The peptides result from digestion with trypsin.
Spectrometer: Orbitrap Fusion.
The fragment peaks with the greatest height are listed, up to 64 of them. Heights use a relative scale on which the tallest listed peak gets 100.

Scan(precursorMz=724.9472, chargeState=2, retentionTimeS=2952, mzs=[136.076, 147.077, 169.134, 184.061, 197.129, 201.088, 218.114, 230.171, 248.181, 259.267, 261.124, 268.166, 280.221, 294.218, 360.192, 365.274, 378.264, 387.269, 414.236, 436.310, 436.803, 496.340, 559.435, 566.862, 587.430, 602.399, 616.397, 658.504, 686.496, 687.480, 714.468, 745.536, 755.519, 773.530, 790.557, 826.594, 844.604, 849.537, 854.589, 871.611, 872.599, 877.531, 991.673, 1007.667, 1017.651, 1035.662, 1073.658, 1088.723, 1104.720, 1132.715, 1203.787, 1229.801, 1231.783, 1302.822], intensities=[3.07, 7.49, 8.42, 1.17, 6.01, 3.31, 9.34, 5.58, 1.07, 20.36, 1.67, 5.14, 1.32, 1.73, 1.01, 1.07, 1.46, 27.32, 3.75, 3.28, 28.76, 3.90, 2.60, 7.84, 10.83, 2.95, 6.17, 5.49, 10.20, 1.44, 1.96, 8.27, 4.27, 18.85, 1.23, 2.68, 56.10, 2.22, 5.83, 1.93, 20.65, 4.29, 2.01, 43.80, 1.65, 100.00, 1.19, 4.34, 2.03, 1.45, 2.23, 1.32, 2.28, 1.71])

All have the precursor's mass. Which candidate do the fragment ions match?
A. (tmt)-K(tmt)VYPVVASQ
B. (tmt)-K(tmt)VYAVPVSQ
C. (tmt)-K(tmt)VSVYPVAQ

The answer is C, (tmt)-K(tmt)VSVYPVAQ. How many b and y ions match? 4 for A, 4 for B and 14 for C.

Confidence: high
Annotated peaks: 1035.662 b5; 844.604 a4; 1007.667 a5; 436.803 b4^2; 872.599 b4; 773.530 b3; 587.430 b1; 686.496 b2; 218.114 y2; 169.134 int(PV-28); 745.536 a3; 566.862 b6^2; 147.077 y1; 616.397 b7^2; 197.129 int(PV); 854.589 b4-18; 230.171 whole tag; 658.504 a2; 268.166 int(PVA); 755.519 b3-18; 414.236 y4; 201.088 y2-17; 136.076 imm. Y; 559.435 a1; 1231.783 b7; 1203.787 a7; 1104.720 a6; 1302.822 b8; 261.124 int(YP); 1017.651 b5-18; 1132.715 b6; 360.192 int(VYP)